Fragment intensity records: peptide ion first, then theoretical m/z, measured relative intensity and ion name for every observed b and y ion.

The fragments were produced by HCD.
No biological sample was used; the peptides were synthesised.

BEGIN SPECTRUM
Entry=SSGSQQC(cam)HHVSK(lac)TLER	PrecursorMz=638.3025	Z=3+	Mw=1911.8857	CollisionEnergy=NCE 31
"Ion m/z","intensity","Annotation"
"175.0713","627","b(2)"
"175.1190","646","y(1)"
"232.0928","156","b(3)"
"304.1616","46","y(2)"
"403.2243","21","y(6)++"
"518.2933","216","y(4)"
"521.2880","51","y(8)++"
"589.8174","338","y(9)++"
"718.4094","159","y(5)"
"748.8310","62","b(13)++"
"805.4414","999","y(6)"
"869.9181","372","y(14)++"
"904.5098","343","y(7)"
"1041.5687","176","y(8)"
"1178.6277","68","y(9)"
END SPECTRUM

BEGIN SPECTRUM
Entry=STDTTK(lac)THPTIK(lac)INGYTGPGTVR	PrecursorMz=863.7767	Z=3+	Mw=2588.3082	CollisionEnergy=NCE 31
"Ion m/z","intensity","Annotation"
"175.1190","630","y(1)"
"189.0870","837","b(2)"
"265.1583","167","y(5)++"
"274.1874","60","y(2)"
"344.1928","129","y(7)++"
"375.2350","92","y(3)"
"405.1616","188","b(4)"
"432.2565","13","y(4)"
"506.2093","76","b(5)"
"529.3093","275","y(5)"
"567.7988","49","y(11)++"
"586.3307","947","y(6)"
"687.3784","827","y(7)"
"728.3699","155","b(12)++"
"784.9119","53","b(13)++"
"807.3730","161","b(7)"
"823.4490","15","y(15)++"
"841.9334","48","b(14)++"
"850.4418","478","y(8)"
"907.4632","999","y(9)"
"942.5023","44","y(17)++"
"944.4319","140","b(8)"
"1002.4996","19","b(17)++"
"1031.0104","94","b(18)++"
"1041.4847","22","b(9)"
"1142.5323","79","b(10)"
"1255.6165","233","b(11)"
"1455.7325","211","b(12)"
END SPECTRUM

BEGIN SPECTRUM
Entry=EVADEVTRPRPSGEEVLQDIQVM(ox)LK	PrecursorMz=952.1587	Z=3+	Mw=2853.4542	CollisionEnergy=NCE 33
"Ion m/z","intensity","Annotation"
"147.1128","140","y(1)"
"229.1183","63","b(2)"
"260.1969","130","y(2)"
"407.2323","142","y(3)"
"415.1823","10","b(4)"
"506.3007","43","y(4)"
"544.2249","13","b(5)"
"577.3016","30","b(10)++"
"634.3593","12","y(5)"
"669.3441","15","b(12)++"
"697.8548","9","b(13)++"
"747.4433","37","y(6)"
"762.3761","53","b(14)++"
"826.8973","147","b(15)++"
"876.4316","173","b(16)++"
"900.4421","46","b(8)"
"932.9736","157","b(17)++"
"978.0170","8","y(17)++"
"997.0029","122","b(18)++"
"997.4949","102","b(9)"
"1054.5164","999","b(19)++"
"1111.0583","227","b(20)++"
"1153.5961","37","b(10)"
"1175.0876","417","b(21)++"
"1224.6219","153","b(22)++"
"1298.1396","48","b(23)++"
"1313.6788","11","y(23)++"
"1354.6816","15","b(24)++"
END SPECTRUM

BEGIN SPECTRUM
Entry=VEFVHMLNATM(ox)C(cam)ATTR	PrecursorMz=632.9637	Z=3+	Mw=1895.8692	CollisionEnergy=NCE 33
"Ion m/z","intensity","Annotation"
"175.1190","729","y(1)"
"229.1183","999","b(2)"
"276.1666","199","y(2)"
"372.1809","64","b(6)++"
"376.1867","242","b(3)"
"377.2143","556","y(3)"
"448.2514","774","y(4)"
"475.2551","47","b(4)"
"485.7444","138","b(8)++"
"521.2629","59","b(9)++"
"612.3140","332","b(5)"
"743.3545","455","b(6)"
"856.4386","320","b(7)"
"970.4815","388","b(8)"
"1041.5186","333","b(9)"
"1142.5663","82","b(10)"
END SPECTRUM

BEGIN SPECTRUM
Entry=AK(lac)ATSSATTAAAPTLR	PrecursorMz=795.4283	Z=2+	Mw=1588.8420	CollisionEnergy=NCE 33
"Ion m/z","intensity","Annotation"
"175.1190","999","y(1)"
"272.1605","500","b(2)"
"343.1976","211","b(3)"
"444.2453","206","b(4)"
"486.3035","287","y(4)"
"557.3406","264","y(5)"
"628.3777","280","y(6)"
"800.4625","299","y(8)"
"891.4418","575","b(9)"
"901.5101","238","y(9)"
"1059.5793","245","y(11)"
"1247.6591","250","y(13)"
"1318.6962","668","y(14)"
END SPECTRUM

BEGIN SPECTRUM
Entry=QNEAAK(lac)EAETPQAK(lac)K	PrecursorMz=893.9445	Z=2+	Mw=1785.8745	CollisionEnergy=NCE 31
"Ion m/z","intensity","Annotation"
"147.1128","369","y(1)"
"243.1088","386","b(2)"
"347.2289","527","y(2)"
"372.1514","348","b(3)"
"418.2660","306","y(3)"
"443.1885","207","b(4)"
"514.2256","296","b(5)"
"546.3246","10","y(4)"
"643.3774","999","y(5)"
"672.8539","39","y(11)++"
"685.3151","95","b(12)++"
"708.3724","30","y(12)++"
"714.3417","36","b(6)"
"744.4250","719","y(6)"
"873.4677","168","y(7)"
"914.4214","58","b(8)"
"944.5048","659","y(8)"
"1043.4640","77","b(9)"
"1073.5474","997","y(9)"
"1144.5117","16","b(10)"
"1241.5645","20","b(11)"
"1273.6635","483","y(10)"
"1344.7006","207","y(11)"
"1415.7377","166","y(12)"
"1544.7803","57","y(13)"
"1640.7762","23","b(14)"
END SPECTRUM

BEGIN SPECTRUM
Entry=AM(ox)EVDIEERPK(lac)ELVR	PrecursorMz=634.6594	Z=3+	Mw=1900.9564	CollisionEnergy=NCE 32
"Ion m/z","intensity","Annotation"
"175.1190","326","y(1)"
"219.0798","344","b(2)"
"274.1874","6","y(2)"
"348.1224","195","b(3)"
"387.2714","41","y(3)"
"447.1908","45","b(4)"
"485.2956","53","y(7)++"
"516.3140","5","y(4)"
"549.8170","57","y(8)++"
"562.2177","7","b(5)"
"614.3383","127","y(9)++"
"670.8802","221","y(10)++"
"728.3937","608","y(11)++"
"777.9279","367","y(12)++"
"813.4828","18","y(6)"
"842.4492","999","y(13)++"
"915.9669","39","y(14)++"
"1098.6266","2","y(8)"
END SPECTRUM